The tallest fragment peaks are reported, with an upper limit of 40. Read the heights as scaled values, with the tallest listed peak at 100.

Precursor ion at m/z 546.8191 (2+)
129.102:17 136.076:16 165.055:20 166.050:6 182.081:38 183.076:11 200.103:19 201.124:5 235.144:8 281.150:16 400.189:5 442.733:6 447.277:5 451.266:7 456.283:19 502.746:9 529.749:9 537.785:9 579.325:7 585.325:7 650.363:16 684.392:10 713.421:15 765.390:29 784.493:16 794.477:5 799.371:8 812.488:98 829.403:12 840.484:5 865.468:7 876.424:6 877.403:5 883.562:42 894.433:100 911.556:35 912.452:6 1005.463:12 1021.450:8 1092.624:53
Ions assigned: [(182.08, "y1"), (281.15, "y2"), (865.47, "y7"), (713.42, "b6"), (812.49, "b7"), (911.56, "b8"), (456.28, "b8^2"), (794.48, "b7-H2O"), (447.28, "b8-H2O^2"), (784.49, "a7"), (883.56, "a8"), (1092.62, "p"), (136.08, "imm Y")]
Ranked matches:
1) VKKVEEVVY: 99%
Modified residues: none; Monoisotopic mass: 1091.6227 Da; Precursor mass error: +0.9 ppm; Bonds covered: 4 of 8; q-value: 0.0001; Organism: Homo sapiens; Observed mass: 1091.624 Da; Stretches of unproven order: V1-K2, K3-E6
Probable second peptide in the scan: AQEDAQRLY, charge 2, m/z 547.27; its peaks: b2 200.10, y3 451.27, y4 579.33, y5 650.36, y6 765.39, b7 799.37, y7 894.43, b8 912.45

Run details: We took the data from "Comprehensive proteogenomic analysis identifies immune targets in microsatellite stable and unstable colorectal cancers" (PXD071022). This sample is of Homo sapiens origin. Recorded for this sample: material: primary tumor tissue (colon); clinical group: colorectal adenocarcinoma; extract: HLA class I peptides (W6/32 immunoprecipitation). The peptides under study were measured in the absence of a protease digestion step. Recorded on Orbitrap Ascend.